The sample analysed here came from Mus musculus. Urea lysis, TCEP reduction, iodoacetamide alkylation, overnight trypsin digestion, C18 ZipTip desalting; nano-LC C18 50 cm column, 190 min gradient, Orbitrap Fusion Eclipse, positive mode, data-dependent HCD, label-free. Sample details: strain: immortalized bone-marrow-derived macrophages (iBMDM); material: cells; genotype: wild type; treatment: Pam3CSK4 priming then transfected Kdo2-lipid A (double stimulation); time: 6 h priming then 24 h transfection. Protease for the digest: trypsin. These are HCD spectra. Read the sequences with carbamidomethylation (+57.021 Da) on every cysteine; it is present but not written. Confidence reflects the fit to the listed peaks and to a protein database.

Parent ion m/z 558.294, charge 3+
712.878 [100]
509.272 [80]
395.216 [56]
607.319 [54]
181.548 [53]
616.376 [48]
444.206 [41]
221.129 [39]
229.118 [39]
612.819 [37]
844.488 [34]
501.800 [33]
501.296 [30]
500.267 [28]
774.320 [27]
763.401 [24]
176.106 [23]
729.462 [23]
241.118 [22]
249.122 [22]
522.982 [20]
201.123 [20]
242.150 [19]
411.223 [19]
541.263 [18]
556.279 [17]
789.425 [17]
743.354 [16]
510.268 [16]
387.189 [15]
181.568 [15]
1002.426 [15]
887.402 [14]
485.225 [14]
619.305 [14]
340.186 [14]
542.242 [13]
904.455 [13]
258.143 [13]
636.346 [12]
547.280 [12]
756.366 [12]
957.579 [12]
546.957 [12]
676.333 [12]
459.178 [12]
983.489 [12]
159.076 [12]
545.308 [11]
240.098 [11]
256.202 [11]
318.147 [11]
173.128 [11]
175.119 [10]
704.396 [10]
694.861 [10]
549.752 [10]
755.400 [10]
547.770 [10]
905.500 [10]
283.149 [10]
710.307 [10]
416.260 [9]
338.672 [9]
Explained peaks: 175.12 is y(1) | 619.31 is y(5) | 756.37 is y(6) | 983.49 is y(8) | 556.28 is y(9)^2 | 612.82 is y(10)^2 | 712.88 is y(12)^2 | 763.40 is y(13)^2 | 509.27 is y(13)^3 | 249.12 is b(2) | 318.15 is b(3)-H2O | 221.13 is a(2)
Peptide: FTSLLQNLHSDLER
Match confidence: 99%
Modifications: none
Molecular formula: C73H117N21O24
Theoretical neutral mass: 1671.8580 Da
Bonds covered: 8 of 13
Measured neutral mass: 1671.860 Da
Residues whose order the peaks leave open: S3-L4, N7-L8, S10-E13